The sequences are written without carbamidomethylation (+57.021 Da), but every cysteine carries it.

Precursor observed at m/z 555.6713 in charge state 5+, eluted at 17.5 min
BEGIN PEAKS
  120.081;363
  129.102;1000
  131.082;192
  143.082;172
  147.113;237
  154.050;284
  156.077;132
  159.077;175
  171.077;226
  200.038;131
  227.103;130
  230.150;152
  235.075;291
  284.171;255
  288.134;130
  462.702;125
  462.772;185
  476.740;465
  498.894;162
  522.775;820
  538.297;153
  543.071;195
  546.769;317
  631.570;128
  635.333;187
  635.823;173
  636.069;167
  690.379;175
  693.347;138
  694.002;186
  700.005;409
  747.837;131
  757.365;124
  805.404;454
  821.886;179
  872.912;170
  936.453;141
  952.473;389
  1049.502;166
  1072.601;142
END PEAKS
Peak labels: 129.102 y1-H2O, 147.113 y1, 171.077 b2-CH4SO, 235.075 b2, 284.171 y2, 462.772 y7++, 635.333 y10++, 700.005 y17+++, 757.365 y12++, 821.886 y13++, 936.453 y15++, 1049.502 y17++
Peptide matches: {"SM[Oxidation]VNTKPEKTEEDSEEVREQKHK": 0.90}
PTMs: oxidation on M2
Elemental formula: C113H188N34O45S
Mass error: +0.5 ppm
Bonds covered: 9 of 22
Neutral mass: 2773.320 Da

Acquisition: Sample organism: Homo sapiens. Conditions of this sample: clinical group: histologically normal; time: adult; material: frontal cortex; extract: basic reversed-phase peptide fractionation; method: basic reversed-phase fractionation, LTQ Orbitrap Elite; fraction: 03. Enzyme: trypsin. Fragment ions were generated by HCD.